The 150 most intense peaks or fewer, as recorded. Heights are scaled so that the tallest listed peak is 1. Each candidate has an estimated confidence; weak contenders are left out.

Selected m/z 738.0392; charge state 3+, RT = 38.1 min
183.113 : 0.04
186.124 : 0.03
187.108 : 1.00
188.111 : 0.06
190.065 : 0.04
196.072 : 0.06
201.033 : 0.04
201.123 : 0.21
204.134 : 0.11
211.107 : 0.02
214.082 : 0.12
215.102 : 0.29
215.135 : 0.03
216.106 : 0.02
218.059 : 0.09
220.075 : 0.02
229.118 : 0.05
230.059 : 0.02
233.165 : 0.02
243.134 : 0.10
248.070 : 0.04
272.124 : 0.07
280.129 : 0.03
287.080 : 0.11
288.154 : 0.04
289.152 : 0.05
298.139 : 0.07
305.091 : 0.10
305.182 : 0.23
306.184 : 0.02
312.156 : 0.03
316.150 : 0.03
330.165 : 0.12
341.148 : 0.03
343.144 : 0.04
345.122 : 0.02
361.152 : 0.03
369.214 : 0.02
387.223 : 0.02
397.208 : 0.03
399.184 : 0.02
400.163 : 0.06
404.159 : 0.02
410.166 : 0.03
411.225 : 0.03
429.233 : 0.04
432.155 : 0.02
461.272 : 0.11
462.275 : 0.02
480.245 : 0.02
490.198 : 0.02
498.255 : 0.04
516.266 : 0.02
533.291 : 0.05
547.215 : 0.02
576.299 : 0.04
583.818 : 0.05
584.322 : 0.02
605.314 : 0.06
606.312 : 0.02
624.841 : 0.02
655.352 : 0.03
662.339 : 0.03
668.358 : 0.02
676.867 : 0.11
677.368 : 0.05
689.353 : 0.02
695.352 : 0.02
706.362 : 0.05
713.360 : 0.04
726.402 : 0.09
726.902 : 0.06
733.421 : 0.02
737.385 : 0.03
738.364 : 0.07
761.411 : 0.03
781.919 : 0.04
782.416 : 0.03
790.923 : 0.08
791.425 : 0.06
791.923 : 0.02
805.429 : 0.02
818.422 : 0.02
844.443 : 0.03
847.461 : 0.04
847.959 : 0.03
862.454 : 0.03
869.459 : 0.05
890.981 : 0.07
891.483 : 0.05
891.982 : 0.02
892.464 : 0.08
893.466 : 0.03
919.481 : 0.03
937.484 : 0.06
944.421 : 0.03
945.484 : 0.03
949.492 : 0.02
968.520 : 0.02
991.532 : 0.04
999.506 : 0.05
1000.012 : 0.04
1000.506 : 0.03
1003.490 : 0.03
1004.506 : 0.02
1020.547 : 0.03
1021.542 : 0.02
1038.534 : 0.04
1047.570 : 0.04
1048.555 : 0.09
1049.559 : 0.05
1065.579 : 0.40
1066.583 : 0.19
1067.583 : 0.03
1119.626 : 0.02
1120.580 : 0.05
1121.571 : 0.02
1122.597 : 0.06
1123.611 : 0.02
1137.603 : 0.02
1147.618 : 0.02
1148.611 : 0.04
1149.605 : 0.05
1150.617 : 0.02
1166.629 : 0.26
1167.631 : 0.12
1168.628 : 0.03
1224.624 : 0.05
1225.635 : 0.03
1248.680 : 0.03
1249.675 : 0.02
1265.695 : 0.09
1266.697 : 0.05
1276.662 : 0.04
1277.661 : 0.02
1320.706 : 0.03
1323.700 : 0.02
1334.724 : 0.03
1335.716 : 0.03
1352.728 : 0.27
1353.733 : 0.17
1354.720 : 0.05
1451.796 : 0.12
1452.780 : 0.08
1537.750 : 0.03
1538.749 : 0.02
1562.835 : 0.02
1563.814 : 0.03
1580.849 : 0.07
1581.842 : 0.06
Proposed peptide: DVGC[Carbamidomethyl]SIEVSVTPVRHDGVTGK
Probability correct: 0.99
Mods: carbamidomethylation on C4; Molecular formula: C92H154N28O33S; Bonds covered: 17 of 20; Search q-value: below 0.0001; Source protein: Uncharacterized protein (LMXM_31_3010, E9B384); Species: Leishmania mexicana
Peak labels: y2 = 204.134, y3 = 305.182, y5 = 461.272, y6 = 576.299, y7 = 713.360, y8 = 869.459, y9 = 968.520, y10 = 1065.579, y10²⁺ = 533.291, y11 = 1166.629, y11²⁺ = 583.818, y12 = 1265.695, y13 = 1352.728, y13²⁺ = 676.867, y14 = 1451.796, y14²⁺ = 726.402, y15 = 1580.849, y15²⁺ = 790.923, y16²⁺ = 847.461, y17²⁺ = 890.981, y19²⁺ = 999.506, b2 = 215.102, b3 = 272.124, b4 = 432.155, y2-H2O = 186.124, y3-NH3 = 288.154, y4-NH3 = 387.223, y7-H2O = 695.352, y10-H2O = 1047.570, y10-NH3 = 1048.555, y11-H2O = 1148.611, y11-NH3 = 1149.605, y12-NH3 = 1248.680, y12-NH3²⁺ = 624.841, y13-H2O = 1334.724, y13-NH3²⁺ = 668.358, y15-H2O = 1562.835, y15-NH3 = 1563.814, y15-H2O²⁺ = 781.919, a2 = 187.108, a4 = 404.159, internal SI-H2O = 183.113, internal GC[Carbamidomethyl]-CO = 190.065, internal SI = 201.123, internal EV-H2O = 211.107, internal GC[Carbamidomethyl] = 218.059, internal C[Carbamidomethyl]S-CO = 220.075, internal EV = 229.118, internal C[Carbamidomethyl]S-H2O = 230.059, internal IE = 243.134, internal C[Carbamidomethyl]S = 248.070, internal GC[Carbamidomethyl]S-H2O = 287.080, internal EVS-H2O = 298.139, internal GC[Carbamidomethyl]S = 305.091, internal SIE-H2O = 312.156, internal EVS = 316.150, internal SIE = 330.165, internal C[Carbamidomethyl]SI-H2O = 343.144, internal C[Carbamidomethyl]SI = 361.152, internal SIEV = 429.233, internal C[Carbamidomethyl]SIE = 490.198, internal PVRHD = 605.314, internal PVRHDG = 662.339, a2+i = 188.111, b2+i = 216.106, y3+i = 306.184, y5+i = 462.275, y11²⁺+i = 584.322, y13²⁺+i = 677.368, y14²⁺+i = 726.902, y15-H2O²⁺+i = 782.416, y15²⁺+i = 791.425, y15²⁺+2i = 791.923, y16²⁺+i = 847.959, y17²⁺+i = 891.483, y17²⁺+2i = 891.982, y19²⁺+i = 1000.012, y19²⁺+2i = 1000.506, y10-NH3+i = 1049.559, y10+i = 1066.583, y10+2i = 1067.583, y11-NH3+i = 1150.617, y11+i = 1167.631, y11+2i = 1168.628, y12-NH3+i = 1249.675, y12+i = 1266.697, y13+i = 1353.733, y15+i = 1581.842

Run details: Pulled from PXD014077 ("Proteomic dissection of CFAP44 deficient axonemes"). Biological source: Leishmania mexicana MHOM/GT/2001/U1103. Conditions of this sample: strain: MHOM/GT/2001/U1103 Cas9 T7; material: flagellar skeletons (axonemes) of promastigotes; genotype: parental (Cas9 T7); extract: detergent- and salt-insoluble flagellar skeleton fraction. Digestion protease: trypsin. Acquisition: HCD on Q Exactive.